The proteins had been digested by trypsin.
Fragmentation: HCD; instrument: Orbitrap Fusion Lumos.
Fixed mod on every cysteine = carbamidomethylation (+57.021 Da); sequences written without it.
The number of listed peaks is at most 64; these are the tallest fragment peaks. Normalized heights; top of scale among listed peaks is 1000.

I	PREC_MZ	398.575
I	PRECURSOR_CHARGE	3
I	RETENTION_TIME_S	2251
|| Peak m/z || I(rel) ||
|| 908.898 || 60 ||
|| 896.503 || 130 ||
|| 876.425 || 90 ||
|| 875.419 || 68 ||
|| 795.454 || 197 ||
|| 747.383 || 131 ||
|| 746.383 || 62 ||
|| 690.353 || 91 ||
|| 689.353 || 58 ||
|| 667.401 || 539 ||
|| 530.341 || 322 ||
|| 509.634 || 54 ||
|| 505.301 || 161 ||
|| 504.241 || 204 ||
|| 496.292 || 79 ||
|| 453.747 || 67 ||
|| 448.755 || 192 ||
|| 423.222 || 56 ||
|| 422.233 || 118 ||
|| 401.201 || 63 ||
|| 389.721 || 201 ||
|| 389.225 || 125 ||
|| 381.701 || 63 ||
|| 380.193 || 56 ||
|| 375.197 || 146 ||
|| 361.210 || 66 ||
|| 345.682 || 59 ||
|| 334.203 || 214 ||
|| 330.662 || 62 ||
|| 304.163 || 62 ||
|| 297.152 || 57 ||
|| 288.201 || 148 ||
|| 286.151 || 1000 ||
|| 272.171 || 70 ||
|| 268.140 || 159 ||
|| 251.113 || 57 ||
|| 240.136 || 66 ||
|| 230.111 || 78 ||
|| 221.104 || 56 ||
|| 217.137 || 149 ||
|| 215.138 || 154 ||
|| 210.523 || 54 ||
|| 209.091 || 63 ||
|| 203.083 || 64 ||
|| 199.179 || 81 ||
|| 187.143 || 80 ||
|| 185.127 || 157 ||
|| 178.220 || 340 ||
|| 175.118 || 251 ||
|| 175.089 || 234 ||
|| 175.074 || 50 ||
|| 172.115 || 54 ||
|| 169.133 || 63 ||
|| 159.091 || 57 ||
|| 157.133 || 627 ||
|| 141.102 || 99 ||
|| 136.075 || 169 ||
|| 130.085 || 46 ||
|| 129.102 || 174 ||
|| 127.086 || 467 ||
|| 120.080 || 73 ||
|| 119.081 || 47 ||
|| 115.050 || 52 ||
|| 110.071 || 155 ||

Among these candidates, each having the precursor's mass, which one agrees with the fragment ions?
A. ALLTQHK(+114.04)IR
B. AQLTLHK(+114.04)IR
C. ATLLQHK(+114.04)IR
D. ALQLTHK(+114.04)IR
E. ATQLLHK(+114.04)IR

Candidate A, ALLTQHK(+114.04)IR. Matched b and y ions per candidate: 10 for A, 5 for B, 6 for C, 7 for D and 5 for E.

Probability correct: 99%
Annotated peaks: 110.071: immonium H, 157.133: a2, 175.118: y1, 185.127: b2, 288.201: y2, 334.203: y4(2+), 389.721: y5-NH3(2+), 448.755: y6(2+), 496.292: y7-H2O(2+), 505.301: y7(2+), 530.341: y3, 667.401: y4, 795.454: y5, 896.503: y6